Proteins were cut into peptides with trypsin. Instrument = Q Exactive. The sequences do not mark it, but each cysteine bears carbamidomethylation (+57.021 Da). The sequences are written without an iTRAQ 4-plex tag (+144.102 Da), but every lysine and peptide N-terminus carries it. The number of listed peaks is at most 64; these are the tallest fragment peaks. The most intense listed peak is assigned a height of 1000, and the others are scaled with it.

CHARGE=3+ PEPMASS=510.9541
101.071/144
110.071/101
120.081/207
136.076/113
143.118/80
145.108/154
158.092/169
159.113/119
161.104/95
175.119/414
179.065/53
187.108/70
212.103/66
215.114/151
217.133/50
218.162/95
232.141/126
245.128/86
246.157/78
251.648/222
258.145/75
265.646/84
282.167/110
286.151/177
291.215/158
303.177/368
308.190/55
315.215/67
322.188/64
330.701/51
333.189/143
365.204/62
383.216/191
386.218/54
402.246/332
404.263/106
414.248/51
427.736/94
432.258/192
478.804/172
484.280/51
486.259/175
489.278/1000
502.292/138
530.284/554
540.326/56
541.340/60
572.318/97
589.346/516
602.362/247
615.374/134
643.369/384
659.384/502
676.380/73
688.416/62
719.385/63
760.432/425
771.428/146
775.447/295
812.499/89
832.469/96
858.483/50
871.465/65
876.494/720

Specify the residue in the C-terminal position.
That is arginine (R).

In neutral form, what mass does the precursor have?
Mass (neutral) 1529.840 Da, computed as (m/z − 1.00728) × 3.

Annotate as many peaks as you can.
175.119	y1
232.141	y2
303.177	y3
402.246	y4
489.278	y5
602.362	y6
659.384	y7
760.432	y8
282.167	b1
383.216	b2
530.284	b3
265.646	b3^2+
643.369	b4
322.188	b4^2+
771.428	b5
386.218	b5^2+
158.092	y1-17
215.114	y2-17
286.151	y3-17
871.465	y9-17
365.204	b2-18
427.736	b6-18^2+
502.292	a3
615.374	a4
159.113	internal-SV-28
187.108	internal-SV
258.145	internal-GLS
101.071	Imm-Q
110.071	Imm-H
120.081	Imm-F
145.108	whole tag

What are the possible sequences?
HTFLQTGLSVAGR
Certainty: 99%

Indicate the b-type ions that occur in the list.
b1, b2, b3, b4 and b5.

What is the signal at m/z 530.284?
The peak at m/z 530.284 is b3: the first 3 residues (HTF), charge 1+.

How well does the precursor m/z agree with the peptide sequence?
Using the theoretical m/z of 510.9551, one obtains an error of -2.0 ppm.